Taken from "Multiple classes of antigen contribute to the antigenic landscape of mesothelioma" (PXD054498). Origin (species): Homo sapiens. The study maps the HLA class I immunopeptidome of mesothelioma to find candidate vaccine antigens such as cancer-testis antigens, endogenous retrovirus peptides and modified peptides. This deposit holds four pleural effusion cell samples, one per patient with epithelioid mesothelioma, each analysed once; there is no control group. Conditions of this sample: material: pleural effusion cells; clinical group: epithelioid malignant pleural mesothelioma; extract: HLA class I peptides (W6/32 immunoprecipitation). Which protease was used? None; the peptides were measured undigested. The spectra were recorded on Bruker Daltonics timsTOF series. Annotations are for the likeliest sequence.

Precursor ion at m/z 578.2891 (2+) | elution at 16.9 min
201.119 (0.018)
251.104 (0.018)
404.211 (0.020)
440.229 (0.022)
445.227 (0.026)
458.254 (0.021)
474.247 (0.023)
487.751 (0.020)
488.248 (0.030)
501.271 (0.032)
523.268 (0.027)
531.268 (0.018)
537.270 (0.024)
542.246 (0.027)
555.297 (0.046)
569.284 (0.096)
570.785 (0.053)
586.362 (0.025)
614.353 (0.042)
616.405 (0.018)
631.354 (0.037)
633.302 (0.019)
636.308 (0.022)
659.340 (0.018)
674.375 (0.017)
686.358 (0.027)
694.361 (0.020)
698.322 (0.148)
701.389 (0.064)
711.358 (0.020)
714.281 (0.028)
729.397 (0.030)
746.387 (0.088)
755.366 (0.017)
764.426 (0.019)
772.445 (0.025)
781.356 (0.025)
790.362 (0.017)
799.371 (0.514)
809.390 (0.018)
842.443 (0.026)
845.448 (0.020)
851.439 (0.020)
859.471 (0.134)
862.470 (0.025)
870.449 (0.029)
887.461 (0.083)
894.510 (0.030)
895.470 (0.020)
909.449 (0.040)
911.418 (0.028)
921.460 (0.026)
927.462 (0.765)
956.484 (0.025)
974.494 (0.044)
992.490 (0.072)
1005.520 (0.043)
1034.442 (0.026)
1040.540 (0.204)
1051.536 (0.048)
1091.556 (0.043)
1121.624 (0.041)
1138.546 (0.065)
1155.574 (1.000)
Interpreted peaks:
698.322,y5
799.371,y6
927.462,y7
1040.540,y8
458.254,b4
614.353,b5
701.389,b6
887.461,b7
974.494,b8
487.751,b8^2
251.104,y2-18
781.356,y6-18
909.449,y7-18
870.449,b7-17
956.484,b8-18
201.119,a2
586.362,a5
859.471,a7
569.284,parent-18^2
1155.574,parent
531.268,internal-TRSW
Peptide candidates:
1. DIKTRSWSY: confident, 99%
Modifications: none
Elemental formula: C52H78N14O16
Calculated mass: 1154.5720 Da
Share of listed intensity explained: 72%
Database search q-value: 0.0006
Protein: Coagulation factor XIII A chain (F13A1, P00488)
Order not shown by the fragments: none